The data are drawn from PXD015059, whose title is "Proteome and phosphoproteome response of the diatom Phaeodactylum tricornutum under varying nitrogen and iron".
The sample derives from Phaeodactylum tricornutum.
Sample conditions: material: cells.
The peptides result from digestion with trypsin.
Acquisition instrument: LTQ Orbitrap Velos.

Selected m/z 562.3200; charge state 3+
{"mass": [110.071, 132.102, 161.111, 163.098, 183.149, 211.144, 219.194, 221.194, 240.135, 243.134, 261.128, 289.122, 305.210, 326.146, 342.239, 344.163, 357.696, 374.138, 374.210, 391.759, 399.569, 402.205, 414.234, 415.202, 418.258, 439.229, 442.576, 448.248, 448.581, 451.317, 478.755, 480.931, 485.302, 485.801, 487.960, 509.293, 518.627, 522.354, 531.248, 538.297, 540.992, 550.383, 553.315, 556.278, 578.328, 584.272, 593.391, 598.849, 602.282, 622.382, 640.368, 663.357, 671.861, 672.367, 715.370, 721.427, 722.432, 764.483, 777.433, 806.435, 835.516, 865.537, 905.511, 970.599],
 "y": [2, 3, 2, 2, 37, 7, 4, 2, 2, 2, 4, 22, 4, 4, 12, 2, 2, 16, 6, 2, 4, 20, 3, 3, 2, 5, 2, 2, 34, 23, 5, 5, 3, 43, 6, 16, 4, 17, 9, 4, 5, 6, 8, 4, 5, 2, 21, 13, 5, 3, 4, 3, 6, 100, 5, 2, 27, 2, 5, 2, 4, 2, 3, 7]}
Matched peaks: 132.102 y1+ +L, 342.239 y3+ +PI, 715.370 y6+ +PEM(+15.99), 326.146 b3+ +TSH, 439.229 b4+ +I, 538.297 b5+ +V, 970.599 b6+ +K(+304.21), 485.801 b6++, 598.849 b8++ +PE, 672.367 b9++ +M(+15.99), 777.433 b11++ +PI, 663.357 b9-H2O++, 540.992 precursor-CH4SO+++, 374.138 internal-PEM(+15.99), 584.272 internal-PEM(+15.99)PI, 806.435 internal-K(+304.21)PEM(+15.99), 110.071 H immonium, 305.210 intact tag
Likeliest peptide: TSHIVK(+304.21)PEM(+15.99)PIL (confidence 98%)
Chemical formula: C69[13C]7H129N18[15N]O21S
Calculated monoisotopic mass: 1683.9536 Da
Mass error: -9.2 ppm
Cleavages seen: 7 of 11
Observed mass: 1683.938 Da